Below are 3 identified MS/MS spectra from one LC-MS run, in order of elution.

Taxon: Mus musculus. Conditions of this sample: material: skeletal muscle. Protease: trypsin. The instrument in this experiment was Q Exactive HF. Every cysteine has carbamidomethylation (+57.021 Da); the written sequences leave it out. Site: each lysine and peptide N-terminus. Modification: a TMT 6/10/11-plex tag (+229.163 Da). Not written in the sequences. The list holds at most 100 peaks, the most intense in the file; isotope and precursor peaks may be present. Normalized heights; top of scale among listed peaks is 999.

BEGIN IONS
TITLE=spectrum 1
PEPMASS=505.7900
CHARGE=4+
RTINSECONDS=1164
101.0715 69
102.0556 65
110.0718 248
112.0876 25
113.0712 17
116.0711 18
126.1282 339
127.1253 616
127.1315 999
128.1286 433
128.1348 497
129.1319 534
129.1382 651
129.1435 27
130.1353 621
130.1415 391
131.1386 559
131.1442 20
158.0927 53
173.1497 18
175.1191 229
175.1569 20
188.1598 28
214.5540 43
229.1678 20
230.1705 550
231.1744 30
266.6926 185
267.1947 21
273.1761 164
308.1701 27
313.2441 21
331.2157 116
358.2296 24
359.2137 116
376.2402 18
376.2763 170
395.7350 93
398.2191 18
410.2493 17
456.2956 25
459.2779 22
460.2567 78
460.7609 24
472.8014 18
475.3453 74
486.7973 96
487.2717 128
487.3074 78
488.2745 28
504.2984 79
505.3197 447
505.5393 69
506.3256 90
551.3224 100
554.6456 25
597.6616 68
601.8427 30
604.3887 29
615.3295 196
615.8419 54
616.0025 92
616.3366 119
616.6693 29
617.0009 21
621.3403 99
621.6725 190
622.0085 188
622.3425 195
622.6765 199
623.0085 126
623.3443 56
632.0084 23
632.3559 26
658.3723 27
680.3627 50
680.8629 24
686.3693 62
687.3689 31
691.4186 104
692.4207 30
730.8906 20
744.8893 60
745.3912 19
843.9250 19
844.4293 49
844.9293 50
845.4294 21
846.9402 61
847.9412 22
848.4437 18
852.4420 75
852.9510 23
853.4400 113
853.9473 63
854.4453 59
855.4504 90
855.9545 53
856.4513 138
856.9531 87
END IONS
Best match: EQQKEEEEKR
Conf.: very strong, 99%
Assignments: 101.0715 = imm Q | 102.0556 = imm E | 112.0876 = imm R-NH3 | 126.1282 = reporter | 127.1253 = reporter | 127.1315 = reporter | 128.1286 = reporter | 128.1348 = reporter | 129.1319 = reporter | 129.1382 = reporter | 129.1435 = reporter | 130.1353 = reporter | 130.1415 = reporter | 131.1386 = reporter | 131.1442 = reporter | 158.0927 = y1-NH3 | 175.1191 = y1 | 230.1705 = intact tag | 231.1744 = intact tag M+1 | 266.6926 = y2 2+ | 267.1947 = y2 2+ M+1 | 331.2157 = y3 2+ | 359.2137 = b1 | 395.7350 = y4 2+ | 459.2779 = a2 | 460.2567 = y5 2+ | 460.7609 = y5 2+ M+1 | 486.7973 = b4 2+ | 487.2717 = b2 | 488.2745 = b2 M+1 | 551.3224 = b5 2+ | 554.6456 = y9 3+ | 615.3295 = b3 | 615.8419 = b6 2+ | 616.3366 = b3 M+1 | 680.3627 = b7 2+ | 680.8629 = b7 2+ M+1 | 744.8893 = b8 2+ | 745.3912 = int KEEE

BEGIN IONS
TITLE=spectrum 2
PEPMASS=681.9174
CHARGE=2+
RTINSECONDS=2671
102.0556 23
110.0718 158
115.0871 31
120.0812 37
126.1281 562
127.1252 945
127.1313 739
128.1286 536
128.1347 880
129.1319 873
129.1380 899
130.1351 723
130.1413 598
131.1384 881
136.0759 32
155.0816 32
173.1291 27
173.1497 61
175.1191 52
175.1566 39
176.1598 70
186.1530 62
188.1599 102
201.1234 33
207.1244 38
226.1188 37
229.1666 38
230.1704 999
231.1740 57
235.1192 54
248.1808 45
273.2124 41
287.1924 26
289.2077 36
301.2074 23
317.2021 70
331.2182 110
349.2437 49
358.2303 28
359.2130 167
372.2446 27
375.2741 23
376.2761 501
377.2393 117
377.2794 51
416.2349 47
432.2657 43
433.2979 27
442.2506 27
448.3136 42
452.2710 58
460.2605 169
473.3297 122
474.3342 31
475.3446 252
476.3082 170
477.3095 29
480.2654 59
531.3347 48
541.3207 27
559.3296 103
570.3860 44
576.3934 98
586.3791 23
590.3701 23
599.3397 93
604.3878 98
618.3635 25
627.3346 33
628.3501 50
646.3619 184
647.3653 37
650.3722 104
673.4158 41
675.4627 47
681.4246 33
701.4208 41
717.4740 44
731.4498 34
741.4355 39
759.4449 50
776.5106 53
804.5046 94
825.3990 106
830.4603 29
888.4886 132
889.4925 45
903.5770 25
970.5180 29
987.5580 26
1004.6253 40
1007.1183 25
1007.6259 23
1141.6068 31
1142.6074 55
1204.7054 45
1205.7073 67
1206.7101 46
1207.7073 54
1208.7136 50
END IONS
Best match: ETVSIEVK
Conf.: very strong, 99%
Assignments: 102.0556 = imm E | 126.1281 = reporter | 127.1252 = reporter | 127.1313 = reporter | 128.1286 = reporter | 128.1347 = reporter | 129.1319 = reporter | 129.1380 = reporter | 130.1351 = reporter | 130.1413 = reporter | 131.1384 = reporter | 230.1704 = intact tag | 231.1740 = intact tag M+1 | 331.2182 = a1 | 359.2130 = b1 | 376.2761 = y1 | 377.2794 = y1 M+1 | 432.2657 = a2 | 442.2506 = b2-H2O | 460.2605 = b2 | 475.3446 = y2 | 531.3347 = a3 | 541.3207 = b3-H2O | 559.3296 = b3 | 586.3791 = y3-H2O | 604.3878 = y3 | 618.3635 = a4 | 628.3501 = b4-H2O | 646.3619 = b4 | 647.3653 = b4 M+1 | 717.4740 = y4 | 731.4498 = a5 | 741.4355 = b5-H2O | 759.4449 = b5 | 804.5046 = y5 | 888.4886 = b6 | 889.4925 = b6 M+1 | 903.5770 = y6 | 987.5580 = b7 | 1004.6253 = y7

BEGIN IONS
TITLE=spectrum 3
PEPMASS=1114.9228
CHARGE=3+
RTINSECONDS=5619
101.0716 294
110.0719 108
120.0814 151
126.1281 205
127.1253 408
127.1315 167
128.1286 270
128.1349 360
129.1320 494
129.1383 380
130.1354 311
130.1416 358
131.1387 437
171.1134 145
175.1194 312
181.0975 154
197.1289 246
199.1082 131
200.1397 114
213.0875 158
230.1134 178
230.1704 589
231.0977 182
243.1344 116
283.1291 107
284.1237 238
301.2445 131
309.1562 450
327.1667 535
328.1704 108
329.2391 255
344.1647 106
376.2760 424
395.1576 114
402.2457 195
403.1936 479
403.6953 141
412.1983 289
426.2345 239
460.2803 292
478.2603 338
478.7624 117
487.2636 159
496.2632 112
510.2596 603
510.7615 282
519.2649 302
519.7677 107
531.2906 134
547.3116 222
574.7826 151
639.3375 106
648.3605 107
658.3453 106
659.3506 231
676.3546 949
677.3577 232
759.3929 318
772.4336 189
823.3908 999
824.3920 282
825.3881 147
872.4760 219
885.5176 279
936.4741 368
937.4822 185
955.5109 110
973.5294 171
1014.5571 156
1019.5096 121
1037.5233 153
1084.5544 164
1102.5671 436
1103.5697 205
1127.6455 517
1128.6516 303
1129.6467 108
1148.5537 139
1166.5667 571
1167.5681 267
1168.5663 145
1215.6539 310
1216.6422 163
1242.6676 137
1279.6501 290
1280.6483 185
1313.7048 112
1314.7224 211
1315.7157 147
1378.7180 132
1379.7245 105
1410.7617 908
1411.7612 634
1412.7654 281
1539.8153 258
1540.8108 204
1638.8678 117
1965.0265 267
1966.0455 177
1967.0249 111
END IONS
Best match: VMSEM[Oxidation]LTELVPTQVEPADLELLQELNR
Conf.: very strong, 99%
Assignments: 101.0716 = imm Q | 126.1281 = reporter | 127.1253 = reporter | 127.1315 = reporter | 128.1286 = reporter | 128.1349 = reporter | 129.1320 = reporter | 129.1383 = reporter | 130.1354 = reporter | 130.1416 = reporter | 131.1387 = reporter | 171.1134 = int PT-CO | 175.1194 = y1 | 181.0975 = int PT-H2O | 197.1289 = int VP | 199.1082 = int PT | 213.0875 = int TE-H2O | 230.1134 = int TQ | 230.1704 = intact tag | 231.0977 = int TE | 243.1344 = int EL | 284.1237 = int PAD | 301.2445 = a1 | 309.1562 = int PTQ-H2O | 327.1667 = int PTQ | 328.1704 = int PTQ M+1 | 329.2391 = b1 | 402.2457 = y3 | 426.2345 = int VPTQ | 460.2803 = b2 | 531.2906 = y4 | 547.3116 = b3 | 639.3375 = int PADLEL | 648.3605 = a4 | 658.3453 = b4-H2O | 659.3506 = y5 | 676.3546 = b4 | 677.3577 = b4 M+1 | 759.3929 = b5-CH4SO | 772.4336 = y6 | 823.3908 = b5 | 824.3920 = b5 M+1 | 825.3881 = b5 M+2 | 872.4760 = b6-CH4SO | 885.5176 = y7 | 936.4741 = b6 | 937.4822 = b6 M+1 | 973.5294 = b7-CH4SO | 1014.5571 = y8 | 1019.5096 = b7-H2O | 1037.5233 = b7 | 1102.5671 = b8-CH4SO | 1103.5697 = b8-CH4SO M+1 | 1127.6455 = y9 | 1128.6516 = y9 M+1 | 1129.6467 = y9 M+2 | 1148.5537 = b8-H2O | 1166.5667 = b8 | 1167.5681 = b8 M+1 | 1168.5663 = b8 M+2 | 1215.6539 = b9-CH4SO | 1242.6676 = y10 | 1279.6501 = b9 | 1280.6483 = b9 M+1 | 1313.7048 = y11 | 1314.7224 = b10-CH4SO | 1315.7157 = b10-CH4SO M+1 | 1378.7180 = b10 | 1379.7245 = b10 M+1 | 1410.7617 = y12 | 1411.7612 = y12 M+1 | 1412.7654 = y12 M+2 | 1539.8153 = y13 | 1540.8108 = y13 M+1 | 1638.8678 = y14 | 1965.0265 = y17 | 1966.0455 = b16-CH4SO